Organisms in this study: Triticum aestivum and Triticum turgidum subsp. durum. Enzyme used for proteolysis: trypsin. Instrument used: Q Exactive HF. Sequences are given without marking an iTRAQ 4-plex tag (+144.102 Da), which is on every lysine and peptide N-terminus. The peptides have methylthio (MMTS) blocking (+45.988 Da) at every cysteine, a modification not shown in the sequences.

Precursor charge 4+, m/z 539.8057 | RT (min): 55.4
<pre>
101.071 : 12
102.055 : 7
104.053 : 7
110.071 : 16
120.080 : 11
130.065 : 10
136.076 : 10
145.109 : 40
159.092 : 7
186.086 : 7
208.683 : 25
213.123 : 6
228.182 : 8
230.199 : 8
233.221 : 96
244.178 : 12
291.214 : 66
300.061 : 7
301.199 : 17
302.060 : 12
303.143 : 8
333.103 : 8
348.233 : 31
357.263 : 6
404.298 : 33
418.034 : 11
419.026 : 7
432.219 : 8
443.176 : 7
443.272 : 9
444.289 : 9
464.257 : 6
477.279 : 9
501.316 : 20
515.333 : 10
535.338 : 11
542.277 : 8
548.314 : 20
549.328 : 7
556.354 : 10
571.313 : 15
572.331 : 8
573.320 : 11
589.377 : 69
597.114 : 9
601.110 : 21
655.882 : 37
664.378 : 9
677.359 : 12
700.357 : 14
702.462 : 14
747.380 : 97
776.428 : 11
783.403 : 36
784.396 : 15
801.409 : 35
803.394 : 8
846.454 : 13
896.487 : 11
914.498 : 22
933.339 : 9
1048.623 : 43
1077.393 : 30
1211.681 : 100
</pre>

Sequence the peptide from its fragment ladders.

The uncharged mass of the precursor at m/z 539.8057 (4+) is 2155.194 Da.

For the y series, read from the C-terminus and start from water plus a proton (19.018):
y1 291.214: +272.196 = K(+144.10)
y2 348.233: +57.019 = G
y3 477.279: +129.046 = E
y4 548.314: +71.035 = A
y5 677.359: +129.045 = E
y6 776.428: +99.069 = V
y7 1048.623: +272.195 = K(+144.10)
y8 1211.681: +163.058 = Y
MH+ - last y ion: 944.52 = a gap that this step does not resolve

We read the b series from the N-terminus, starting from a proton (1.007):
b1 244.178: +243.171 = V with the terminal +144.10
b2 357.263: +113.085 = L/I
b3 444.289: +87.026 = S
b4 501.316: +57.027 = G
b6 747.380: +246.064 = tentatively C(+45.99) + P, or D + M, order unknown
b7 846.454: +99.074 = V

Between the cleavages of b 846.454 and y 1211.681, by the precursor mass: 99.07 = V

From these steps alone: VLSG{246.064}VVYKVEAEGK. Read L as L or I.

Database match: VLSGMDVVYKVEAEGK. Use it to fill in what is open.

MD accounts for the 246.064 gap (calc. 246.067).
Whole peptide: calculated 2155.192 Da, measured 2155.194.

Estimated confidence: confident
Assignments:
* 1211.681 = y8+
* 747.380 = b6+
* 291.214 = y1+
* 1048.623 = y7+
* 145.109 = whole tag
* 655.882 = y9++
* 348.233 = y2+
* 501.316 = b4+
* 548.314 = y4+
* 846.454 = b7+
* 677.359 = y5+
* 244.178 = b1+
* 896.487 = b14-NH3++
* 776.428 = y6+
* 535.338 = int. VYK
* 136.076 = Imm-Y
* 664.378 = int. YKVE
* 477.279 = y3+
* 444.289 = b3+
* 104.053 = Imm-M
* 102.055 = Imm-E
* 357.263 = b2+